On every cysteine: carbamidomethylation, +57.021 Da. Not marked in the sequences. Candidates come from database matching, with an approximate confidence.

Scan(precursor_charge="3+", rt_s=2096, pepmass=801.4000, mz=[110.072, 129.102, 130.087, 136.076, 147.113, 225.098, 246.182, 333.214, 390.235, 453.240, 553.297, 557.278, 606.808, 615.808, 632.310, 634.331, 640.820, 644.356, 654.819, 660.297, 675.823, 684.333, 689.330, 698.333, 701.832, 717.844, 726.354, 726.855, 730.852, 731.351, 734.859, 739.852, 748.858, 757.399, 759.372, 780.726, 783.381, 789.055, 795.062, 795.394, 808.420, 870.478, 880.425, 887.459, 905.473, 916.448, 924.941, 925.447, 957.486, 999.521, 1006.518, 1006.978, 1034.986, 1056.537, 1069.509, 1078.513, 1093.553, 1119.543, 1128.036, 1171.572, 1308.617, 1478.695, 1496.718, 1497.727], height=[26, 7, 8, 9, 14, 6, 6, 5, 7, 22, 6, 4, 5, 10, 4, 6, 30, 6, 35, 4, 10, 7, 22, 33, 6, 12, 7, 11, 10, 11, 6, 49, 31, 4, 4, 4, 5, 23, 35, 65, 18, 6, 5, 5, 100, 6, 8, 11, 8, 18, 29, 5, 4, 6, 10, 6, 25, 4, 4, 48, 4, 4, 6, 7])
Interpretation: (+43.01)-ILCKLSLEGDHSTPPSAYGSVK
Confidence: 90%
Competing matches: none found
Modified residues: carbamylation on the N-terminus; Elemental formula: C104H168N28O35S; Theoretical neutral mass: 2401.1948 Da; Intensity explained: 43%; Bond coverage: 11 of 21
Assignments: 110.072 (H immonium) | 129.102 (a1+) | 130.087 (y1-NH3+) | 136.076 (Y immonium) | 147.113 (y1+) | 225.098 (int(HS)) | 246.182 (y2+) | 333.214 (y3+) | 390.235 (y4+) | 453.240 (y9++) | 553.297 (y5+) | 606.808 (y12-H2O++) | 615.808 (y12++) | 701.832 (y14++) | 795.394 (parent-H2O+++) | 808.420 (y8+) | 887.459 (y9-H2O+) | 905.473 (y9+) | 916.448 (b17-H2O++) | 1006.518 (y10+) | 1093.553 (y11+) | 1119.543 (b21-H2O++) | 1497.727 (b13+)

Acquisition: Organism: Homo sapiens. Fragmentation by HCD.